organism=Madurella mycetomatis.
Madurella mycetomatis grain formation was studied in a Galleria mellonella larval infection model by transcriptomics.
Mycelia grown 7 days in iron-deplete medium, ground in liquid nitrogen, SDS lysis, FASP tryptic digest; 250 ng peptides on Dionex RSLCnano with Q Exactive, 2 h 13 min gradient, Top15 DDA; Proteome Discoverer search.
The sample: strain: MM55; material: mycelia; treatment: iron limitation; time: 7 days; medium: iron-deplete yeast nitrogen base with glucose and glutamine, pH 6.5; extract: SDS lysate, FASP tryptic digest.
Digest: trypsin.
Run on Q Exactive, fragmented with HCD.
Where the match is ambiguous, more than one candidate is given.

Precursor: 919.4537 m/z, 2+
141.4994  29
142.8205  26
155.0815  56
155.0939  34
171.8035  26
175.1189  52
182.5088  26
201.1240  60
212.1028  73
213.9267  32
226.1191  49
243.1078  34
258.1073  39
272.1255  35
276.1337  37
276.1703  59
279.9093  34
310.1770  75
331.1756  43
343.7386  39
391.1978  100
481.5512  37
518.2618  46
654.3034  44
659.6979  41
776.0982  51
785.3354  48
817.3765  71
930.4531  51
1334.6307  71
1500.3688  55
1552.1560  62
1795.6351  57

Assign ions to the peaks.
b3 391.20
y2 310.18
y6 817.38
y10 1334.63
b2 276.17
y7 930.45
internal-IFQE 518.26
y5 654.30

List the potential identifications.
#1 FKDIFQELYDTQYK - almost certain, 99%

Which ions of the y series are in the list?
y2, y5, y6, y7 and y10.

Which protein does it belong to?
Isocitrate dehydrogenase [NADP] (MMYC01_201908, A0A175WCF3), residues 281 to 294.

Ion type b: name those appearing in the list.
b2 and b3.